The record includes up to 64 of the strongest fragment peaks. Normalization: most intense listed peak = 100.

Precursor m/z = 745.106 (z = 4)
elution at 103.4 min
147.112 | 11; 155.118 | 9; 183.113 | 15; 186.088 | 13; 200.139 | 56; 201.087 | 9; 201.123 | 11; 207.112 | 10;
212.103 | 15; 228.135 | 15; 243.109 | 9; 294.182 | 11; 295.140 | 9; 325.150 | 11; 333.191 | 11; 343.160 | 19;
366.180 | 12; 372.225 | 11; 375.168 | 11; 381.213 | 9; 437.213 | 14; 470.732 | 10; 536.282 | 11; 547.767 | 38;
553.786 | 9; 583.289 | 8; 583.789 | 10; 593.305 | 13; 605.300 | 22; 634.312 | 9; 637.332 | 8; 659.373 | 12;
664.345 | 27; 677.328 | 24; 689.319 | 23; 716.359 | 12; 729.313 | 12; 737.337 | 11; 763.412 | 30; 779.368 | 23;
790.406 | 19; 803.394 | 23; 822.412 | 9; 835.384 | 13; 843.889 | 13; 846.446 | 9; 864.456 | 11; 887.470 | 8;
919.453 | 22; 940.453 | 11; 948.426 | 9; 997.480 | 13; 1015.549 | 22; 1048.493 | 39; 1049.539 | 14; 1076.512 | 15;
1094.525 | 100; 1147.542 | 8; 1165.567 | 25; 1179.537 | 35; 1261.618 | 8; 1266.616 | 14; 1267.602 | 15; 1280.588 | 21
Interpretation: NIDLHAVTGQGGGAEGSFTAPGHSSTFSFK (0.99)
Mods: none | Calculated monoisotopic mass: 2976.4002 Da | Explained intensity: 65% | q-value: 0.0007 | Cleavage: one end was not made by the enzyme
Peaks accounted for:
147.11 y1
183.11 internal VT-H2O
186.09 internal GQ
200.14 a2
201.09 internal AE
201.12 internal VT
228.14 b2
243.11 internal GQG
294.18 y2
325.15 b3-H2O
343.16 b3
366.18 internal DLH
381.21 y3
437.21 internal DLHA
470.73 y8²⁺
547.77 y10²⁺
553.79 b11²⁺
583.29 y11²⁺
583.79 y11²⁺ 13C
593.31 b5
664.35 b6
716.36 y6
763.41 b7
779.37 y15²⁺
803.39 y7
835.38 y16-NH3²⁺
843.89 y16²⁺
846.45 b8-H2O
864.46 b8
940.45 y8
997.48 y9
1048.49 y22-H2O²⁺
1049.54 b10
1076.51 y10-H2O
1094.53 y10
1147.54 y11-H2O
1165.57 y11
1266.62 y12

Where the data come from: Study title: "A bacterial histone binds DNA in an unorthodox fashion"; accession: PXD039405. Conditions of this sample: organism: Bdellovibrio bacteriovorus; material: cells; extract: whole cell extract; method: Q Exactive, HCD, 120 min gradient. Protease for the digest: trypsin. Fragmentation was carried out by HCD.